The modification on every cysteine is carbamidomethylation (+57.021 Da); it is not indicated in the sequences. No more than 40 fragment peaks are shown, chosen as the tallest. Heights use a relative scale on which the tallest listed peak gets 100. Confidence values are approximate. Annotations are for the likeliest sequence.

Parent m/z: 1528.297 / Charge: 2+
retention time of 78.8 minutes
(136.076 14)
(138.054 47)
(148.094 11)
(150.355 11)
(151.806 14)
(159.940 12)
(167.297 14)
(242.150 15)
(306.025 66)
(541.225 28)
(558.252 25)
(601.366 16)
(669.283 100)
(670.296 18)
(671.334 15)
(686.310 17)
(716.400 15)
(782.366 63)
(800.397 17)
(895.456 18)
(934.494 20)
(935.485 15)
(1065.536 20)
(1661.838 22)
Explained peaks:
mz,ion
669.283,b6-NH3
782.366,b7-NH3
541.225,b5-NH3
558.252,b5
934.494,y8
1065.536,y9
895.456,b8-NH3
686.310,b6
601.366,y5
716.400,y6
242.150,b2
Assignment: QISDNQILLQELGPGDGIVMAFDNVLQK - 90%
PTMs: none | Chemical formula: C134H219N35O44S | Monoisotopic mass: 3054.5696 Da | Intensity explained: 55% | Bonds covered: 7 of 27 | Protein: Utrophin (UTRN, P46939) | Protein's organism: Homo sapiens | Precursor neutral mass: 3054.579 Da | Residues the ladder does not order: Q1-I2, S3-N5, I7-V19, A21-F22, N24-K28

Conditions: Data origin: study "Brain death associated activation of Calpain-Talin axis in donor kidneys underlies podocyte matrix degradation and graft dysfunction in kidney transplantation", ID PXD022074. Biological source: Homo sapiens. Sample details: run type: fraction series; material: kidney cortex biopsy, pooled; fraction: gel slice 03. The digest was prepared with trypsin. MS used: Q Exactive HF.